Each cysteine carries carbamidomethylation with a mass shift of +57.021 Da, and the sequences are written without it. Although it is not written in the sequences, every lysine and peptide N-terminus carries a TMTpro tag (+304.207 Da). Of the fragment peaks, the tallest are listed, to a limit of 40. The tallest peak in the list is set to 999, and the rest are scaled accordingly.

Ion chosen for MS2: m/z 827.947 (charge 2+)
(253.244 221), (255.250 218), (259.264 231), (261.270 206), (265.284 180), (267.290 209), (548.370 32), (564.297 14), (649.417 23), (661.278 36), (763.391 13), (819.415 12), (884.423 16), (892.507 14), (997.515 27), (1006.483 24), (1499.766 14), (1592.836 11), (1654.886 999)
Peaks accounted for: [(548.370, "y2 +PK"), (649.417, "y3 +T"), (892.507, "y6 +GAD"), (564.297, "b3 +GSD"), (763.391, "b5 +QA"), (1006.483, "b8 +GAD"), (1654.886, "precursor")]
Best hit: GSDQAGADTPK
ID confidence: fairly high, 90%
PTMs: only the fixed ones
Chemical formula: C57[13C]14H117N15[15N]4O25
Calculated monoisotopic mass: 1653.8819 Da
Backbone bonds with an ion: 4 of 10
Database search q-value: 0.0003
Order not fixed by the main ion series: G1-D3, Q4-A5, G6-D8, P10-K11

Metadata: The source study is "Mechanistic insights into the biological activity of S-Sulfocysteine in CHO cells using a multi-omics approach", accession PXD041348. Taxon: Cricetulus griseus. Recorded for this sample: run type: fraction series; strain: CHO-K1 GS; material: cells; extract: tryptic peptides, high pH reversed-phase fraction; fraction: fraction 1. Digestion of the proteins employed trypsin. What were the spectra measured on? timsTOF Pro.